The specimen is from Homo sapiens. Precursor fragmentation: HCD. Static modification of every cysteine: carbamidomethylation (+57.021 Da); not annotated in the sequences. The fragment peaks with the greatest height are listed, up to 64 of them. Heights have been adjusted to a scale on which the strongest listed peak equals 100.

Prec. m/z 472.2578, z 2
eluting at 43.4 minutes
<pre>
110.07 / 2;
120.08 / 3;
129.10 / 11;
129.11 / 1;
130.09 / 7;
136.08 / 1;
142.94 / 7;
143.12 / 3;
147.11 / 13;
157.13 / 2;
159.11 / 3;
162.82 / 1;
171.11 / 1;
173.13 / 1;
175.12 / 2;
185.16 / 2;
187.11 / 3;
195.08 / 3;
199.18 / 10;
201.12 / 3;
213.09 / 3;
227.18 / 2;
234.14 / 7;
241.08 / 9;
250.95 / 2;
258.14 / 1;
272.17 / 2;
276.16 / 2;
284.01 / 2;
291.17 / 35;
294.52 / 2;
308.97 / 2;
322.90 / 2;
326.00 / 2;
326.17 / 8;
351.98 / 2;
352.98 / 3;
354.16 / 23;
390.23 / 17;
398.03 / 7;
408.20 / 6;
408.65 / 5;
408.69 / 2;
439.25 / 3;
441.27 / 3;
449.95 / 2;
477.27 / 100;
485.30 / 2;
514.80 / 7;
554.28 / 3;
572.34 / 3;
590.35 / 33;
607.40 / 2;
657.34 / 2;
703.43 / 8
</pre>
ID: [Gln->pyro-Glu]-QELLSVGSK (99%)
Mods: cyclisation to pyroglutamate on the N-terminus | Theoretical neutral mass: 942.5022 Da | Mass error: -1.2 ppm | Share of listed intensity explained: 77% | Backbone bonds with an ion: 7 of 8 | Protein: F-box/WD repeat-containing protein 7 (FBXW7, Q969H0) | Position in protein: 3-11 | Stretches of unproven order: Q1-E2
Identified fragments: y1-H2O (129.10); y1-NH3 (130.09); y1 (147.11); internal-LS-CO (173.13); y4-NH3²⁺ (187.11); internal-LL-CO (199.18); internal-LS (201.12); a2 (213.09); internal-LL (227.18); y2 (234.14); b2 (241.08); y3 (291.17); a3 (326.17); b3 (354.16); y4 (390.23); y5 (477.27); b5 (554.28); y6-H2O (572.34); y6 (590.35); y7 (703.43)